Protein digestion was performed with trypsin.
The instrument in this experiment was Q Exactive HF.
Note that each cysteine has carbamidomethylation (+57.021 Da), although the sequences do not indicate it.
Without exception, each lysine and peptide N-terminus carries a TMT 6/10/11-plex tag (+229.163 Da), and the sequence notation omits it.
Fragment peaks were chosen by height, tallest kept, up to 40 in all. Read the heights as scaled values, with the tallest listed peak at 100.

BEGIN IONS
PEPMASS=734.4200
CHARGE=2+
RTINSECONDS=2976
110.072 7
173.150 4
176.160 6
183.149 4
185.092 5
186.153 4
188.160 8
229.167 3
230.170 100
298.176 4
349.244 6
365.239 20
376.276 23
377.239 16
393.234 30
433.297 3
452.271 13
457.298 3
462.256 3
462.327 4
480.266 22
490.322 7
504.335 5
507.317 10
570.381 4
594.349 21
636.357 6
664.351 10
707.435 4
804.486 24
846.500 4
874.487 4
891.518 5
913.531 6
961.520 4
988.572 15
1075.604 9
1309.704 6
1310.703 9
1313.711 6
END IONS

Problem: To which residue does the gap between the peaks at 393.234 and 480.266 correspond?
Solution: The interval measures 87.032 and matches serine (S), residue mass 87.032.

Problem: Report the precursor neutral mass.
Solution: Evaluating 2 × (m/z − 1.00728) gives 1466.825 Da.

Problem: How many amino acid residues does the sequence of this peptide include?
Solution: It has 9 residues.

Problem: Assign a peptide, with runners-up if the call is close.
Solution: YSPSPLSMK
Conf.: 0.99

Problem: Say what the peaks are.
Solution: 376.276: y1+ | 507.317: y2+ | 594.349: y3+ | 707.435: y4+ | 804.486: y5+ | 891.518: y6+ | 988.572: y7+ | 1075.604: y8+ | 393.234: b1+ | 480.266: b2+ | 664.351: b4+ | 874.487: b6+ | 961.520: b7+ | 462.256: b2-H2O+ | 365.239: a1+ | 452.271: a2+ | 636.357: a4+ | 185.092: internal SP | 298.176: internal SPL | 230.170: tag ion

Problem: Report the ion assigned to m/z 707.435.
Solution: That peak, m/z 707.435, is y4+: the last 4 residues (LSMK), charge 1+.

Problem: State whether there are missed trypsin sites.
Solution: No, none.

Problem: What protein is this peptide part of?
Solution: [Pyruvate dehydrogenase (acetyl-transferring)] kinase isozyme 4, mitochondrial (Pdk4, O70571), residues 30 to 38.